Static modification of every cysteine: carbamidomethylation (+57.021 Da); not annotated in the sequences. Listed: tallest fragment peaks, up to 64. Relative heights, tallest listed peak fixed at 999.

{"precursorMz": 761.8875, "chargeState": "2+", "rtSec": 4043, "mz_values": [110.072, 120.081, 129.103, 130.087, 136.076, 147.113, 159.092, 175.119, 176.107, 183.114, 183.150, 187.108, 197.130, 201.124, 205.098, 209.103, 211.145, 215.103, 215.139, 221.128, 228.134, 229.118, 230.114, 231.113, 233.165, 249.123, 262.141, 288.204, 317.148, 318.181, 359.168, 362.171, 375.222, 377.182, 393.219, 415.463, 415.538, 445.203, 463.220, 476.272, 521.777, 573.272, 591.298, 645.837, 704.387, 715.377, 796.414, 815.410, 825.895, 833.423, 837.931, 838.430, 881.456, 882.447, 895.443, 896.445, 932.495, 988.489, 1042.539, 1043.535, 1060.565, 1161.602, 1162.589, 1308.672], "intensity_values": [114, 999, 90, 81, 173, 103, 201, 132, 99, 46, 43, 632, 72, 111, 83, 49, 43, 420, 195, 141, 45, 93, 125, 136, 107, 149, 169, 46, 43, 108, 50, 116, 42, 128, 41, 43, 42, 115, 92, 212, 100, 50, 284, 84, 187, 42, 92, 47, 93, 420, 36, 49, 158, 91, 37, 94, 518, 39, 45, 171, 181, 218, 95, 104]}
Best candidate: DVFTQVEIDTLDK, 0.99
PTMs: none; Formula: C67H107N15O25; Monoisotopic mass: 1521.7563 Da; Explained intensity: 71%; Bonds covered: 11 of 12; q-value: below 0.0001
Fragment assignments: 120.081: imm F, 187.108: a2, 932.495: y8, 215.103: b2, 833.423: y7, 591.298: y5, 1161.602: y10, 476.272: y4, 215.139: int. TL, 704.387: y6, 1043.535: y9-NH3, 262.141: y2, 249.123: int. FT, 221.128: int. FT-CO, 231.113: int. FT-H2O, 377.182: int. FTQ, 230.114: int. TQ, 362.171: b3, 201.124: int. VE-CO, 1308.672: y11, 147.113: y1, 521.777: y9-H2O^2, 229.118: int. VE, 463.220: b4, 129.103: y1-H2O, 645.837: y11-H2O^2, 130.087: y1-NH3, 197.130: int. TL-H2O, 573.272: b5-H2O, 815.410: y7-H2O, 228.134: int. QV, 1042.539: y9-H2O, 375.222: y3

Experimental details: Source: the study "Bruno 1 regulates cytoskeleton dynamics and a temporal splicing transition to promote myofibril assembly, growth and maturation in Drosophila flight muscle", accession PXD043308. Source species: Drosophila melanogaster. Recorded for this sample: material: flight muscle. The digesting enzyme was trypsin. Run on Q Exactive HF, fragmented with HCD.